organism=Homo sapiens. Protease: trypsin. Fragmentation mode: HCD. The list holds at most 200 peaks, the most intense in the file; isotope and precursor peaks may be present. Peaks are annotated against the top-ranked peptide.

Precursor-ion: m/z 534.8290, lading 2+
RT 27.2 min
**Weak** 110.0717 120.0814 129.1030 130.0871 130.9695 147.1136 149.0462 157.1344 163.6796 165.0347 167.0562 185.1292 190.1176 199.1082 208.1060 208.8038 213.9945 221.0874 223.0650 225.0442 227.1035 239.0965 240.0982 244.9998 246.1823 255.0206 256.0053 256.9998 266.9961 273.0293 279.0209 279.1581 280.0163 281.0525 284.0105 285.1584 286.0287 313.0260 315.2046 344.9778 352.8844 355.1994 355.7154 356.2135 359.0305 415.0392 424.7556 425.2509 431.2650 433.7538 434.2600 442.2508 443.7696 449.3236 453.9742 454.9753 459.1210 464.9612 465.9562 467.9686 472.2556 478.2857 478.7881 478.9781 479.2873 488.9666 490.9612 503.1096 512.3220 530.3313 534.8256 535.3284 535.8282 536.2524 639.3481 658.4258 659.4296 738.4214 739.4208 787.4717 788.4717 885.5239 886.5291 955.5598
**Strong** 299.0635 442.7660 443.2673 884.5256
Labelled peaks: y1 (147.1136); y2 (246.1823); y4 (431.2650); y5 (530.3313); y6 (658.4258); y7 (787.4717); y8 (884.5256); y8^2 (442.7660); y9 (955.5598); y9^2 (478.2857); b2 (185.1292); y1-H2O (129.1030); y1-NH3 (130.0871); a2 (157.1344); prec^2 (534.8256); internal PE-CO (199.1082); internal PE (227.1035); internal VNA (285.1584); internal PEK (355.1994); internal PEKVNA (639.3481); y8^2 iso1 (443.2673); y8^2 iso2 (443.7696); y9^2 iso1 (478.7881); y9^2 iso2 (479.2873); prec^2 iso1 (535.3284); prec^2 iso2 (535.8282); y6 iso1 (659.4296); y7 iso1 (788.4717); y8 iso1 (885.5239); y8 iso2 (886.5291)
Candidates, best first:
1. LAPEKVNAVK (secure, 99%)
Chemical formula: C48H85N13O14 | Monoisotopic mass: 1067.6339 Da | Mass error: +8.9 ppm | Bonds covered: 8 of 9 | Source protein: Gamma-parvin (PARVG, Q9HBI0) | Species: Homo sapiens | Neutral mass: 1067.643 Da | Stretches of unproven order: N7-A8